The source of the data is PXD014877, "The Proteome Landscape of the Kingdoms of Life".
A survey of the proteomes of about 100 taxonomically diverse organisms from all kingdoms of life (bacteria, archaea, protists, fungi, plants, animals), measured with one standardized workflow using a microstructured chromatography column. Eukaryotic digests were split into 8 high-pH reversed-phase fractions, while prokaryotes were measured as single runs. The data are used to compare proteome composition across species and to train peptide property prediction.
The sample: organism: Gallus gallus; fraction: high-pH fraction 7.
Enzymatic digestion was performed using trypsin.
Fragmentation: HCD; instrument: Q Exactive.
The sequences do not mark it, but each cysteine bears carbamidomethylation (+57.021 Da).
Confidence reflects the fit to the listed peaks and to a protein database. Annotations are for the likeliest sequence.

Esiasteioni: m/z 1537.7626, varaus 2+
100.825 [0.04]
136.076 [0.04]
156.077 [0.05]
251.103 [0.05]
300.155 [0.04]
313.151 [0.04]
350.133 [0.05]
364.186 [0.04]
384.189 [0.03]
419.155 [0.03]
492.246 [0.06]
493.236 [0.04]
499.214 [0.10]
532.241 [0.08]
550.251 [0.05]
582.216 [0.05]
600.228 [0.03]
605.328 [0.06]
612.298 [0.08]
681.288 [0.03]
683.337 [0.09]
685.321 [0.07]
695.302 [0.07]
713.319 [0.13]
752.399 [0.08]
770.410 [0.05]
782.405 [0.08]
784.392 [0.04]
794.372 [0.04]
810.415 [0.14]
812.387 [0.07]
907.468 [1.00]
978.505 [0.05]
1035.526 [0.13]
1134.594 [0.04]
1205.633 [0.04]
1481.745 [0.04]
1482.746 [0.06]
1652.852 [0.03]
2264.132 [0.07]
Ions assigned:
* 136.076 = Imm-Y
* 156.077 = y1
* 251.103 = b2
* 300.155 = internal-IEG
* 313.151 = internal-PSQ
* 350.133 = internal-EGY
* 364.186 = b3
* 384.189 = internal-PSQA
* 492.246 = internal-PPPAE
* 499.214 = internal-PSQAD
* 532.241 = b5-H2O
* 550.251 = b5
* 605.328 = internal-PPPAEL
* 612.298 = internal-PSQADI
* 685.321 = a6
* 695.302 = b6-H2O
* 713.319 = b6
* 784.392 = a7
* 794.372 = b7-H2O
* 810.415 = y7
* 812.387 = b7
* 907.468 = y8
* 978.505 = y9
* 1035.526 = y10
* 1134.594 = y11
* 1205.633 = y12
* 1481.745 = y14
* 1482.746 = y14+i
Proposed sequence: SYIEGYVPSQADIAVFEAVGAPPPAELFH [0.99]
PTMs: none; Molecular formula: C144H208N32O43; Calculated mass: 3073.5073 Da; Explained intensity: 81%; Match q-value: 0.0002; Precursor neutral mass: 3073.511 Da; Termini: one end was not made by the enzyme; Residues the ladder does not order: S1-Y2, E4-G5, P8-V15, F16-E17, P23-F28